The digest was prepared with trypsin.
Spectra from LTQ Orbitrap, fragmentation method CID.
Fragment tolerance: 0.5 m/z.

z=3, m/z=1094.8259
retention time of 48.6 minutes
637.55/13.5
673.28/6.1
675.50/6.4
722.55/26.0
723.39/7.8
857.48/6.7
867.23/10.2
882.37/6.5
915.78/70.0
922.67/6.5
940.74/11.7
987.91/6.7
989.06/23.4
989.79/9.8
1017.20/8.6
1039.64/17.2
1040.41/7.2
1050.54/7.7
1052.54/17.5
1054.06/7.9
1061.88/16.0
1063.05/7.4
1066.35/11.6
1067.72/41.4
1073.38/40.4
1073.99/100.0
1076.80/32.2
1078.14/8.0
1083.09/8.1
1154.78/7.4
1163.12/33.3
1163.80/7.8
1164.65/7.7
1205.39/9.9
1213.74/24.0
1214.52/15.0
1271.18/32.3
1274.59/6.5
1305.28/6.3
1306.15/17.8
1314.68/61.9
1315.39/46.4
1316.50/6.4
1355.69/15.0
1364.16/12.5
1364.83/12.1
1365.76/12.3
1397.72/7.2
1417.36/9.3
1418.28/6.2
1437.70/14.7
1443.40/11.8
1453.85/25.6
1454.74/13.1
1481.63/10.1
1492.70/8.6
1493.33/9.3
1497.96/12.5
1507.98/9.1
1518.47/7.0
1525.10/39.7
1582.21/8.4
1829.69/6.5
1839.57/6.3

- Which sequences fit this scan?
  SM(ox)SSM(ox)VSDTSC(cam)TFPSSDGIFWKHWIQTK - 0.99

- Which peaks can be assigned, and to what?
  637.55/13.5 y9++
673.28/6.1 ?
675.50/6.4 y5
722.55/26.0 y11++
723.39/7.8 ?
857.48/6.7 b8
867.23/10.2 y14++
882.37/6.5 ?
915.78/70.0 y15++
922.67/6.5 y7-H2O
940.74/11.7 y7
987.91/6.7 y25+++
989.06/23.4 y16++
989.79/9.8 ?
1017.20/8.6 ?
1039.64/17.2 y17++
1040.41/7.2 ?
1050.54/7.7 ?
1052.54/17.5 ?
1054.06/7.9 ?
1061.88/16.0 ?
1063.05/7.4 ?
1066.35/11.6 ?
1067.72/41.4 ?
1073.38/40.4 ?
1073.99/100.0 ?
1076.80/32.2 ?
1078.14/8.0 ?
1083.09/8.1 ?
1154.78/7.4 ?
1163.12/33.3 y19++
1163.80/7.8 ?
1164.65/7.7 ?
1205.39/9.9 b11
1213.74/24.0 y20++
1214.52/15.0 ?
1271.18/32.3 y21++
1274.59/6.5 ?
1305.28/6.3 ?
1306.15/17.8 ?
1314.68/61.9 y22++
1315.39/46.4 ?
1316.50/6.4 ?
1355.69/15.0 ?
1364.16/12.5 y23++
1364.83/12.1 ?
1365.76/12.3 ?
1397.72/7.2 b24++
1417.36/9.3 ?
1418.28/6.2 ?
1437.70/14.7 y24++
1443.40/11.8 ?
1453.85/25.6 ?
1454.74/13.1 ?
1481.63/10.1 y25++
1492.70/8.6 ?
1493.33/9.3 ?
1497.96/12.5 ?
1507.98/9.1 ?
1518.47/7.0 b26++
1525.10/39.7 y26++
1582.21/8.4 ?
1829.69/6.5 ?
1839.57/6.3 b17

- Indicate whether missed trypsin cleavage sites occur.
  1: after K22.

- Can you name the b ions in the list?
  b8, b11, b17, b24 and b26.